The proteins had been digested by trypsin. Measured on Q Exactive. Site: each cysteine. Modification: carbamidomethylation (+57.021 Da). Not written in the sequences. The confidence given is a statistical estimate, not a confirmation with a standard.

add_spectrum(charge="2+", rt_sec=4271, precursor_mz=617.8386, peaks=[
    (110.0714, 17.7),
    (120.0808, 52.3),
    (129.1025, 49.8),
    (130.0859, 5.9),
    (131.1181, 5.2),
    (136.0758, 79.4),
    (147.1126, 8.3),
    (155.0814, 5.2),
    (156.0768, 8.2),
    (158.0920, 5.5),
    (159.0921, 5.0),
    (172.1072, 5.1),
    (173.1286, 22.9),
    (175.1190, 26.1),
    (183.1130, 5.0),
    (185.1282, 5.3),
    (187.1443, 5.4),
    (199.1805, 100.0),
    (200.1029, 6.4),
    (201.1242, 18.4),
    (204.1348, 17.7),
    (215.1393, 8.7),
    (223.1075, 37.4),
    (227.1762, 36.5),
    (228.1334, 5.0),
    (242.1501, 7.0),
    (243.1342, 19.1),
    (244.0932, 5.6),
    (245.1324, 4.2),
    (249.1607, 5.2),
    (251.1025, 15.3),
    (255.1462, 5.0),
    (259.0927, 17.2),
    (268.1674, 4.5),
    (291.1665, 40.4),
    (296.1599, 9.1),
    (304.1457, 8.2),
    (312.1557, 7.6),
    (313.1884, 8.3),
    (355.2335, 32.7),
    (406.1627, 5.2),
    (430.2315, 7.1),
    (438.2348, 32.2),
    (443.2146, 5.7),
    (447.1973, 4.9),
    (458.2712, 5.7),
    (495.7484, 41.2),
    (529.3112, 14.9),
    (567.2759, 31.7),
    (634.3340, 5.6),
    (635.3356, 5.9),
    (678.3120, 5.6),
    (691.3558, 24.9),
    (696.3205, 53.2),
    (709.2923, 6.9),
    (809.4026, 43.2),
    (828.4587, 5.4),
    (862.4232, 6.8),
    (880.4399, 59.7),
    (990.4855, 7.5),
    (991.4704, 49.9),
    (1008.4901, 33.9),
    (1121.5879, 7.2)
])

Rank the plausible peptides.
LLQAIEEFSGK
Estimated probability: 0.99

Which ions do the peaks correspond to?
* 120.0808 = F immonium
* 129.1025 = y1-H2O
* 130.0859 = y1-NH3
* 147.1126 = y1
* 172.1072 = int(QA-CO)
* 185.1282 = int(AI)
* 199.1805 = a2
* 200.1029 = int(QA)
* 204.1348 = y2
* 215.1393 = int(IE-CO)
* 227.1762 = b2
* 242.1501 = int(LQ)
* 243.1342 = int(IE)
* 259.0927 = int(EE)
* 291.1665 = y3
* 313.1884 = int(LQA)
* 355.2335 = b3
* 406.1627 = int(EEF)
* 438.2348 = y4
* 443.2146 = int(AIEE)
* 495.7484 = y9-H2O++
* 567.2759 = y5
* 678.3120 = y6-H2O
* 696.3205 = y6
* 809.4026 = y7
* 862.4232 = y8-H2O
* 880.4399 = y8
* 990.4855 = y9-H2O
* 991.4704 = y9-NH3
* 1008.4901 = y9
* 1121.5879 = y10

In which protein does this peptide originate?
W2 domain-containing protein (A0A3Q7G5L4), residues 368 to 378.